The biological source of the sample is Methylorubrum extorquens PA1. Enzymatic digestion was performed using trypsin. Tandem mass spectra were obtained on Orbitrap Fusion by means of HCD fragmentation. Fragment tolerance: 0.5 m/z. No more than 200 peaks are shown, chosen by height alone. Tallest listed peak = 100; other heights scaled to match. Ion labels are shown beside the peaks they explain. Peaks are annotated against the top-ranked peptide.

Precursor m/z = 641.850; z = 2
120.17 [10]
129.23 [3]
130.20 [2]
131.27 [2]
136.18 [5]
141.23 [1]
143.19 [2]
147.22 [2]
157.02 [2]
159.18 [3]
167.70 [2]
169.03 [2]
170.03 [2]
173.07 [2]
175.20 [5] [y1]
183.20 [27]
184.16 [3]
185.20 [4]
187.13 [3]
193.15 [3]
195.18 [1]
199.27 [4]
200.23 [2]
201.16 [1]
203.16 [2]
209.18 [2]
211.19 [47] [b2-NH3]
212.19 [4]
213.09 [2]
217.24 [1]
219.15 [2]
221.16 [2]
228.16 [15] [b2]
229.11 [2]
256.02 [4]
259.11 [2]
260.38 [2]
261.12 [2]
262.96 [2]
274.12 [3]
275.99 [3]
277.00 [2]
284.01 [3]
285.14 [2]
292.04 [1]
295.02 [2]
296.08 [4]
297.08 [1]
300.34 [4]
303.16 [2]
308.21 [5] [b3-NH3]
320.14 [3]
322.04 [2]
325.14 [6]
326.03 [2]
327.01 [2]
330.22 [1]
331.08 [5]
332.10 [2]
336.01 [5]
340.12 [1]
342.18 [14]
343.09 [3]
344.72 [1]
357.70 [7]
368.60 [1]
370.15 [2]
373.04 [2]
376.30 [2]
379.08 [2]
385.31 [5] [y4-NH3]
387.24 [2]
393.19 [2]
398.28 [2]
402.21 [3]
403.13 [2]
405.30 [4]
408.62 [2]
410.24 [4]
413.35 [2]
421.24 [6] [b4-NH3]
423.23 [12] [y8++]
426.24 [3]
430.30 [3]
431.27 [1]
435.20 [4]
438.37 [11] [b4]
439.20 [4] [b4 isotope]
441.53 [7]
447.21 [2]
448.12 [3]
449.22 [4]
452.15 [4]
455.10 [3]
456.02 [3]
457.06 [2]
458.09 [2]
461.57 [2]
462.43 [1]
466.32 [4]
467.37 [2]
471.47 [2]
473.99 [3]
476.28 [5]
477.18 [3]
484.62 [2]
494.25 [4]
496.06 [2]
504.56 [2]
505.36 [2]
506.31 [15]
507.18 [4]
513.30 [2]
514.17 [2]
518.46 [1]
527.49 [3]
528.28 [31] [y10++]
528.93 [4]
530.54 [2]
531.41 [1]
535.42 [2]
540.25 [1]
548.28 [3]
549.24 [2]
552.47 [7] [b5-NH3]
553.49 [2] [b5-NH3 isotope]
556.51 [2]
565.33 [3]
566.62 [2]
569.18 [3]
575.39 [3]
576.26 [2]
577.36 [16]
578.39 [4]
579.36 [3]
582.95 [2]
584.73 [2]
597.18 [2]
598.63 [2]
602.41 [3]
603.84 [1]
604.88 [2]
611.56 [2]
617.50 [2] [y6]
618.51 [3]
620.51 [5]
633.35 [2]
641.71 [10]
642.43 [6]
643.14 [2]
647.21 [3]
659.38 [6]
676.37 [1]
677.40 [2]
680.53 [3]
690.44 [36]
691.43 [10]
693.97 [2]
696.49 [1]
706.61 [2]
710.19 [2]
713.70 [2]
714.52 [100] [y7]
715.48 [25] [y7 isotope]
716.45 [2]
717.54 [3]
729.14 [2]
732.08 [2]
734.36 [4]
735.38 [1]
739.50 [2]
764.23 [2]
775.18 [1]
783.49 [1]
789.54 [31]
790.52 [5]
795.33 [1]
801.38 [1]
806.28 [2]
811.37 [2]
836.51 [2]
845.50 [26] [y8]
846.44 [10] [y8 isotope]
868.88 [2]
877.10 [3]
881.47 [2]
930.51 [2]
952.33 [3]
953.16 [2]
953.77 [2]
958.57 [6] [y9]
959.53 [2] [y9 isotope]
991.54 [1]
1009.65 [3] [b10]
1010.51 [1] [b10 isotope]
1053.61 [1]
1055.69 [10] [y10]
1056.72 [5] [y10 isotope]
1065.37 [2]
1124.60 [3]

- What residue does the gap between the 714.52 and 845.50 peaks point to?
  gap=130.98; residue=methionine (M); residue mass=131.04

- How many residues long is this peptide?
  The peptide is 12 residues long.

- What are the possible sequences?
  {"LNPLMPSQAGVR": "high, 99%"}

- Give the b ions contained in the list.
  b2, b4 and b10.

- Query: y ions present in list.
  y1, y6, y7, y8, y9 and y10.